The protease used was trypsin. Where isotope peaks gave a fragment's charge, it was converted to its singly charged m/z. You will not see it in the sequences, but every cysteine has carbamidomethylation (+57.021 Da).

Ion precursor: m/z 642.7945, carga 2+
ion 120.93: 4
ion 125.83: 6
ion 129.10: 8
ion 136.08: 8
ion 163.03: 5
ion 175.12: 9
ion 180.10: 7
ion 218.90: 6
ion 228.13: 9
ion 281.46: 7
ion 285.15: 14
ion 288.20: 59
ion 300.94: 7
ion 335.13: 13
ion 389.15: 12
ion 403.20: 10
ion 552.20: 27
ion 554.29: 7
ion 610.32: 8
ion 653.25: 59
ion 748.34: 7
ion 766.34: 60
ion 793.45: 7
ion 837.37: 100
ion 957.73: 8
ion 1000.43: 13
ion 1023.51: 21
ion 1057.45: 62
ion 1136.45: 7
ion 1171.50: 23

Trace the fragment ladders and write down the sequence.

The 2+ precursor at m/z 642.7945 corresponds to a neutral mass of 1283.574 Da.

With water plus a proton (19.018) as the starting point, the y ladder from the C-terminus reads:
y1 175.12: +156.10 = R
y ion 552.20: +377.08 = an open gap
y ion 653.25: +101.05 = T
y ion 766.34: +113.09 = L/I
y ion 837.37: +71.03 = A
y ion 1000.43: +163.06 = Y
y ion 1057.45: +57.02 = G
y ion 1171.50: +114.05 = N
Subtracting the last y ion from MH+: 113.08 = L/I

b-ion series, N-terminus onward, starting at 1.007 (a proton):
b2 228.13: +227.12 = a gap (could be A + R, or L/I + N, or Q + V, in either order)
b3 285.15: +57.02 = G

Reading, N- to C-terminus: LNGYALT{377.08}R (unresolved stretches are given as masses). L stands for leucine or isoleucine, which have the same mass.

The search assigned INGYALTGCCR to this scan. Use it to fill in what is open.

The gap of 377.08 is GC[+57.0215]C[+57.0215], calculated 377.083.
Total: 1283.575 Da calculated, 1283.574 Da from the precursor.

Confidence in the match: 0.99
Explained peaks:
136.08 → Imm-Y
175.12 → y1
228.13 → b2
285.15 → b3
335.13 → internal-NGY
552.20 → y4
653.25 → y5
766.34 → y6
837.37 → y7
1000.43 → y8
1057.45 → y9
1171.50 → y10